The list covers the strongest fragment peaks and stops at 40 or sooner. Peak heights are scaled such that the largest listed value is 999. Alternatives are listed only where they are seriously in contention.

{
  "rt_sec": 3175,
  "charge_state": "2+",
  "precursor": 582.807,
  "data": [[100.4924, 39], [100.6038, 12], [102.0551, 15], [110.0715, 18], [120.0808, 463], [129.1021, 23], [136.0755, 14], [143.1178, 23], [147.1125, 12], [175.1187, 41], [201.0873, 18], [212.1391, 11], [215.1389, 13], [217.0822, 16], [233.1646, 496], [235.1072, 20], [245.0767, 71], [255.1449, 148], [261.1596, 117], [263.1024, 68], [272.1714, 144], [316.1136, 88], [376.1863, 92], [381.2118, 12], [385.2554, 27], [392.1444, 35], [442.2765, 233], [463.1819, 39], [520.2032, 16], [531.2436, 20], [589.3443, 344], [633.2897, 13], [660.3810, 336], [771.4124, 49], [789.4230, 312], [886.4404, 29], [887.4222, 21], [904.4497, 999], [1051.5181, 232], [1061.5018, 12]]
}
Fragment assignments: 175.12 [y1], 272.17 [y2], 385.26 [y3], 442.28 [y4], 589.34 [y5], 660.38 [y6], 789.42 [y7], 904.45 [y8], 1051.52 [y9], 261.16 [b2], 376.19 [b3], 255.14 [y2-NH3], 886.44 [y8-H2O], 887.42 [y8-NH3], 233.16 [a2], 201.09 [internal Q[Deamidated]A], 217.08 [internal DQ[Deamidated]-CO], 235.11 [internal FD-CO], 245.08 [internal DQ[Deamidated]], 263.10 [internal FD], 316.11 [internal DQ[Deamidated]A], 392.14 [internal FDQ[Deamidated]], 463.18 [internal FDQ[Deamidated]A], 120.08 [immonium F]
Likeliest peptide: LFDQ[Deamidated]AFGLPR
Confidence: very high, 99%
Other possibilities: n/a
Chemical formula: C55H81N13O15
Theoretical neutral mass: 1163.5975 Da
Cleavages seen: 9 of 9
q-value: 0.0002
From protein: Heat shock protein beta-1 (HSPB1, P04792)
Location: 28-37
Protein's organism: Homo sapiens
Precursor neutral mass: 1163.599 Da
Order not fixed by the main ion series: none

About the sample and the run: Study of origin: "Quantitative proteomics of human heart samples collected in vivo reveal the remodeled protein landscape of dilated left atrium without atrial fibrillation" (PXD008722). Species of origin: Homo sapiens. Sample details: material: right atrium biopsy; clinical group: mitral valve regurgitation; fraction: 4. Enzyme: trypsin. Measured on Q Exactive (HCD).